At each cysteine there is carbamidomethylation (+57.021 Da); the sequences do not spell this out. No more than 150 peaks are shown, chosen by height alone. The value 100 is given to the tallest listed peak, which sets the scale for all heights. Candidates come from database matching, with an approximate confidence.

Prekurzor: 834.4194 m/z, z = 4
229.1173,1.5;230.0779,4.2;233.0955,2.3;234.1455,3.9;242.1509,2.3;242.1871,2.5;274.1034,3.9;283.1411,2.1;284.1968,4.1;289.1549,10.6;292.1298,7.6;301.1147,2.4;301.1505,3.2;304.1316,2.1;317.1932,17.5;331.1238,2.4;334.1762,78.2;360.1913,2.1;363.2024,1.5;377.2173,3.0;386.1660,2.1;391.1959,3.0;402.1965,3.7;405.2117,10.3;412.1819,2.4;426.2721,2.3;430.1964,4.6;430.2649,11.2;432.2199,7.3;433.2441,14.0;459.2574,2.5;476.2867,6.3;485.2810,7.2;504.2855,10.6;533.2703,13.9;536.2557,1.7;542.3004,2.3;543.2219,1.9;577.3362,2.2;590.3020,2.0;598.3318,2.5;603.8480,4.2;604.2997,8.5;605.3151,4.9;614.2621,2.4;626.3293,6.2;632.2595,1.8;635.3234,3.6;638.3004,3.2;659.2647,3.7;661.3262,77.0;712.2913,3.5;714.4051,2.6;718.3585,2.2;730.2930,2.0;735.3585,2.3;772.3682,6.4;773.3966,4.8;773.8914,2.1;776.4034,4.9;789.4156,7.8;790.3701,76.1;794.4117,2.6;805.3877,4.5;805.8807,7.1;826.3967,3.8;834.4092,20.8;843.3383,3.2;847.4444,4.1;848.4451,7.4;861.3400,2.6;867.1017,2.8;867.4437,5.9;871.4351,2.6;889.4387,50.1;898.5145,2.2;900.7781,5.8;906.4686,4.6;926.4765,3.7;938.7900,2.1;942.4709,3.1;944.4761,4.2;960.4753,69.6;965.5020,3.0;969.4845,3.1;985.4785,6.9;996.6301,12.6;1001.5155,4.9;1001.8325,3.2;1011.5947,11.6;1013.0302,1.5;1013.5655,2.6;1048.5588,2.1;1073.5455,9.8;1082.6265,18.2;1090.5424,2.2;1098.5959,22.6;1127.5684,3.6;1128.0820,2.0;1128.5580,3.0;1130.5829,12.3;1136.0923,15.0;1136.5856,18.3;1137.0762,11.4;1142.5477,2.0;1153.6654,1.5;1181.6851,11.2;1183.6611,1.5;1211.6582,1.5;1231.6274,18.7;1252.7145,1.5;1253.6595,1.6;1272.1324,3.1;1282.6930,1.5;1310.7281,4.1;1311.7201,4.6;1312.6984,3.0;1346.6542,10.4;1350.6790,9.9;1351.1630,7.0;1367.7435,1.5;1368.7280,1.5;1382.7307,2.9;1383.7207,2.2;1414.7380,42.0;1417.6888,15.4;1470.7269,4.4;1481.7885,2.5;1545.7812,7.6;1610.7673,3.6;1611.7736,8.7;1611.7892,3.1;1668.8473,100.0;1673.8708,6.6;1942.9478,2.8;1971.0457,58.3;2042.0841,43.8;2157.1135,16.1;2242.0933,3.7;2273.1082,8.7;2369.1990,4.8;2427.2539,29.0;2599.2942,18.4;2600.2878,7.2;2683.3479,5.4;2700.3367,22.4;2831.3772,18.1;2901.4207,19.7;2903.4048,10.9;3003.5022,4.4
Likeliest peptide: GYLVAMTGDGVNDAPSLKKADTGIAVEGATDAAR
How sure: near certain
Not ruled out: none found
PTMs: none | Calculated monoisotopic mass: 3333.6511 Da | Precursor mass error: -0.8 ppm | Precursor neutral mass: 3333.648 Da | Order not shown by the fragments: G1-L3, G8-D9, G10-V11, P15-L17, A32-R34
Interpreted peaks: [(229.12, "int VE"), (230.08, "int ND"), (233.10, "int MT"), (242.15, "int GIA"), (242.19, "int LK"), (274.10, "int TGD"), (284.20, "int LVA"), (301.11, "int NDA"), (304.13, "int AMT"), (317.19, "y3"), (331.12, "int TGDG"), (334.18, "b3"), (386.17, "int DGVN"), (426.27, "int PSLK"), (432.22, "y4"), (433.24, "b4"), (476.29, "a5"), (504.29, "b5"), (533.27, "y5"), (604.30, "y6"), (635.32, "b6"), (661.33, "y7"), (718.36, "b7-H2O"), (772.37, "y8-H2O"), (773.40, "y16^2"), (773.89, "y16^2 isotope"), (790.37, "y8"), (867.10, "y27^3"), (867.44, "y27^3 isotope"), (871.44, "y9-H2O"), (889.44, "y9"), (900.78, "y28^3"), (942.47, "y10-H2O"), (944.48, "y29^3"), (960.48, "y10"), (1013.03, "y21-NH3^2"), (1073.55, "y11"), (1127.57, "y23-NH3^2"), (1130.58, "y12"), (1136.09, "y23^2"), (1136.59, "y23^2 isotope"), (1231.63, "y13"), (1346.65, "y14"), (1350.68, "y28^2"), (1417.69, "y15"), (1545.78, "y16"), (1673.87, "y17"), (1971.05, "y20"), (2042.08, "y21"), (2157.11, "y22"), (2427.25, "y25"), (2599.29, "y27"), (2600.29, "y27 isotope"), (2683.35, "y28-NH3"), (2700.34, "y28"), (2831.38, "y29")]

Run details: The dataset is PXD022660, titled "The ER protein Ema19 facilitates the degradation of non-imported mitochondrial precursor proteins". Species listed for the study: Chlamydomonas reinhardtii and Saccharomyces cerevisiae. Sample conditions: material: cell lysate; medium: full medium with 2% glucose; extract: GFP-Trap co-immunoprecipitation, on-bead tryptic digest. The protease here was trypsin. Instrument | Q Exactive HF. Fragments with a clear isotope pattern were recalculated as singly charged ions.